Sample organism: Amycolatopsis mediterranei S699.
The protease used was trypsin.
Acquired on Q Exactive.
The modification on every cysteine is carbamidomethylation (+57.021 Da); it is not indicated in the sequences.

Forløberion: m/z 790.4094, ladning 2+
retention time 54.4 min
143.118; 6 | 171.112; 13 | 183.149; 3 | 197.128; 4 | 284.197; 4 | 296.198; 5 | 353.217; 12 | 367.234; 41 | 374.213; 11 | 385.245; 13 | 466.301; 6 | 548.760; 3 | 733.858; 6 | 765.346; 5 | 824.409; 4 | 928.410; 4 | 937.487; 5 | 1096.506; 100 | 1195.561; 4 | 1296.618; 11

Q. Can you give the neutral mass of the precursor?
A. Take the m/z, subtract 1.00728, multiply what remains by 2, and you get 1578.804 Da.

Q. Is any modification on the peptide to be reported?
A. None to report.

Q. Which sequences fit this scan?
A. AVITVPAYFEDAQR
Probability: 99%

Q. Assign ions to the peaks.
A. 374.213 [y3 +AQR], 765.346 [y6 +FED], 928.410 [y7 +Y], 1096.506 [y9 +PA], 548.760 [y9(2+)], 1195.561 [y10 +V], 1296.618 [y11 +T], 171.112 [b2 +AV], 284.197 [b3 +I], 385.245 [b4 +T], 367.234 [b4-H2O], 466.301 [b5-H2O], 143.118 [a2], 197.128 [internal VP]

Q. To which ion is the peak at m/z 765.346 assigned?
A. That's y6 at m/z 765.346, in other words the last 6 residues (FEDAQR), charge 1+.

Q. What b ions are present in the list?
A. b2, b3 and b4.